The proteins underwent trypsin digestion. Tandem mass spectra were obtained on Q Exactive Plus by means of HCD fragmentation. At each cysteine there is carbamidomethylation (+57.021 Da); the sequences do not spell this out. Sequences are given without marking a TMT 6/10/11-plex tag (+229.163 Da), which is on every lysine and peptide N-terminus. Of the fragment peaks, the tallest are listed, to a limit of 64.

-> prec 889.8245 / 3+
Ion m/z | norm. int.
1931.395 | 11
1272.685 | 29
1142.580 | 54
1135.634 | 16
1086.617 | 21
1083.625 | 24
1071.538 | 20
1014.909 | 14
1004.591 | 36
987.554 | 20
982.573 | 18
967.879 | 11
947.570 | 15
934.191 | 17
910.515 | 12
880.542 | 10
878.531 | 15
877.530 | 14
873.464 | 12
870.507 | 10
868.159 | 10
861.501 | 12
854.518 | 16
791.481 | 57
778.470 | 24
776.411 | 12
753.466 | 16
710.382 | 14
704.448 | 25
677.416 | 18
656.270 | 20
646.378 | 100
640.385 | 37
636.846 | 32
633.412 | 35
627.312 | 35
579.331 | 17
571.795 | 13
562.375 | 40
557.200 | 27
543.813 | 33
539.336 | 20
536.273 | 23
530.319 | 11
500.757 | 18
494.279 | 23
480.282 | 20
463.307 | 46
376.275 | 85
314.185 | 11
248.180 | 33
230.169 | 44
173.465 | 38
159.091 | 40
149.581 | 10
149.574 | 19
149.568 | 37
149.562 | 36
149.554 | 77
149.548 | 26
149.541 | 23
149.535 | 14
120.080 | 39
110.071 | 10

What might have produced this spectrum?
VLGM[Oxidation]PPFVADFLMGGVSAAVSK
Confidence: high

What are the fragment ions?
{"120.080": "Imm-F", "230.169": "whole tag", "376.275": "y1", "463.307": "y2", "562.375": "y3", "627.312": "PPFVAD internal", "633.412": "y4", "646.378": "b4", "704.448": "y5", "791.481": "y6", "947.570": "y8", "987.554": "b7", "1004.591": "y9", "1086.617": "b8", "1135.634": "y10", "1272.685": "b10"}

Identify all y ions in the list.
y1, y2, y3, y4, y5, y6, y8, y9 and y10.